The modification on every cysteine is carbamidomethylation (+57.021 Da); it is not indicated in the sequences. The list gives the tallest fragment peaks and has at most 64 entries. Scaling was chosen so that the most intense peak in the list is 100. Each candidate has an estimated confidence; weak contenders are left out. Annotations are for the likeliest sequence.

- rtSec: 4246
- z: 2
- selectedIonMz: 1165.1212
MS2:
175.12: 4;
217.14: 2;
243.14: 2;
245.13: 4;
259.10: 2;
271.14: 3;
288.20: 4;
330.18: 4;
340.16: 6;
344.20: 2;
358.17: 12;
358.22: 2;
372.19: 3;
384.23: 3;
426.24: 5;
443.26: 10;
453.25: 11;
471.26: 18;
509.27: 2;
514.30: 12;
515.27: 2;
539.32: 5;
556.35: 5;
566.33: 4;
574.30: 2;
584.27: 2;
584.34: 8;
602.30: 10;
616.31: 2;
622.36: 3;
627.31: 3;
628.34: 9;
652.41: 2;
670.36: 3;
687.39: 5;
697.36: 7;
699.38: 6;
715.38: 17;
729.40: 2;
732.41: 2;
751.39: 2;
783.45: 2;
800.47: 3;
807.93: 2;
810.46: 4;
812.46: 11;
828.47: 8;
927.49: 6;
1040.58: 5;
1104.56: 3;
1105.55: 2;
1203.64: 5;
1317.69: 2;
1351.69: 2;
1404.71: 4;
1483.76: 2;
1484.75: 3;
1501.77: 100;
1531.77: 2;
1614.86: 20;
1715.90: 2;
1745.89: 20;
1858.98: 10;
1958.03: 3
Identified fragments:
175.12: y1
217.14: internal IM-CO
245.13: internal IM
259.10: internal SGGG
271.14: internal GGGV
288.20: y2
344.20: a5
358.22: internal IML
372.19: b5
443.26: a6
453.25: b6-H2O
471.26: b6
514.30: y4
556.35: a7
566.33: b7-H2O
584.34: b7
628.34: y5
687.39: a8
697.36: b8-H2O
699.38: y6
715.38: b8
751.39: y13^2
800.47: a9
807.93: y14^2
810.46: b9-H2O
812.46: y7
828.47: b9
927.49: y8
1040.58: y9
1203.64: y10
1317.69: y11
1404.71: y12
1483.76: y13-H2O
1484.75: y13-NH3
1501.77: y13
1614.86: y14
1745.89: y15
1858.98: y16
1958.03: y17
Leading candidate: LSGGGVIMLPSNYIDLANPEIR (prob. 99%)
Calculated mass: 2328.2148 Da; Precursor error: +5.6 ppm; Bond coverage: 16 of 21; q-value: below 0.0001; Protein: 4-hydroxyphenylacetate 3-monooxygenase (GPY51_19730, A0A6L9JS64); Location: 383-404

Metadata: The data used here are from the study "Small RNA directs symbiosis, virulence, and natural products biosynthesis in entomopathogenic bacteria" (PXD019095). Origin (species): Photorhabdus laumondii. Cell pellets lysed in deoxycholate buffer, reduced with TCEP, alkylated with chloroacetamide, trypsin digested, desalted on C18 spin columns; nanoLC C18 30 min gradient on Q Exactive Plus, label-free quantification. Protease for the digest: trypsin.